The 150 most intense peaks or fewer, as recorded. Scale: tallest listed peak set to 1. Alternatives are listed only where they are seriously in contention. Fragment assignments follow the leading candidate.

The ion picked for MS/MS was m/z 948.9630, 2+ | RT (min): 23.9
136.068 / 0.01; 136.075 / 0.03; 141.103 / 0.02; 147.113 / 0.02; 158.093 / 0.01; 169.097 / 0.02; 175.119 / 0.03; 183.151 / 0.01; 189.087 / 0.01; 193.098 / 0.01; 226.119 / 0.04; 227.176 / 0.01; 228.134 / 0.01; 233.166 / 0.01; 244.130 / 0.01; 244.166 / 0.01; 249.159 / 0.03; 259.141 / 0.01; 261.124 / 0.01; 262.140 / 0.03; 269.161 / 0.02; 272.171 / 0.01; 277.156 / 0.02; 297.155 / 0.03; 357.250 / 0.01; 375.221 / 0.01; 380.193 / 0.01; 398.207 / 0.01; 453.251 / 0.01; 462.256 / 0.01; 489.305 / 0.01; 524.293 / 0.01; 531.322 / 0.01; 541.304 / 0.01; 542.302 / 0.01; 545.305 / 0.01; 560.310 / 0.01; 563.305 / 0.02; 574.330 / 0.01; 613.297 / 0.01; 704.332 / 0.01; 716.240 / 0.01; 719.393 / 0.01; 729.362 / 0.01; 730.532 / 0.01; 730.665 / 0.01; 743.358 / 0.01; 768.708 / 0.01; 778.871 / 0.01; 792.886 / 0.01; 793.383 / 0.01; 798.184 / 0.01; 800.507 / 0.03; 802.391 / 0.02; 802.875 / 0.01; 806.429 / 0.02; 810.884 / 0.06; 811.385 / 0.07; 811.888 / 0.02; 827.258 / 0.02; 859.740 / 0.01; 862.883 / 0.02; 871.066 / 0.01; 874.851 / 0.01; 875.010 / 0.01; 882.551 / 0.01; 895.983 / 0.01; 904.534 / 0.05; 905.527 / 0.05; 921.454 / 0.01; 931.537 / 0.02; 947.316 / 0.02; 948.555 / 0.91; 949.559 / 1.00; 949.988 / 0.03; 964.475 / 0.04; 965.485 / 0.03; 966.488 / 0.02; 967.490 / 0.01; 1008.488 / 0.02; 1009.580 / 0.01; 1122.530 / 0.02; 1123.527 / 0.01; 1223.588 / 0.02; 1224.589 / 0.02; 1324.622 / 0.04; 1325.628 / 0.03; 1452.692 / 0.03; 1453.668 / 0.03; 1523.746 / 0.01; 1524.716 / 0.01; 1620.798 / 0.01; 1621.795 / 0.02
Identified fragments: 147.113 = y1, 262.140 = y2, 375.221 = y3, 462.256 = y4, 563.305 = y5, 719.393 = y7, 806.429 = y8, 921.454 = y9, 1008.488 = y10, 1122.530 = y11, 1223.588 = y12, 1324.622 = y13, 1452.692 = y15, 810.884 = y17 2+, 277.156 = b2, 244.130 = y2-H2O, 259.141 = b2-H2O, 249.159 = a2, 226.119 = int PAG, 297.155 = int PAGA, 398.207 = int PAGAT, 136.075 = immonium Y, 811.385 = y17 2+ isotope, 811.888 = y17 2+ 2nd isotope, 1123.527 = y11 isotope, 1224.589 = y12 isotope, 1325.628 = y13 isotope
Top candidate: LYPAGATTNSDSGVTSIDK
Est. probability: 99%
Modifications: none; Theoretical neutral mass: 1895.9113 Da; Error: +0.1 ppm; Matched intensity: 19%; Observed mass: 1895.911 Da

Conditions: Enzyme used for proteolysis: trypsin. Acquisition instrument: Q Exactive.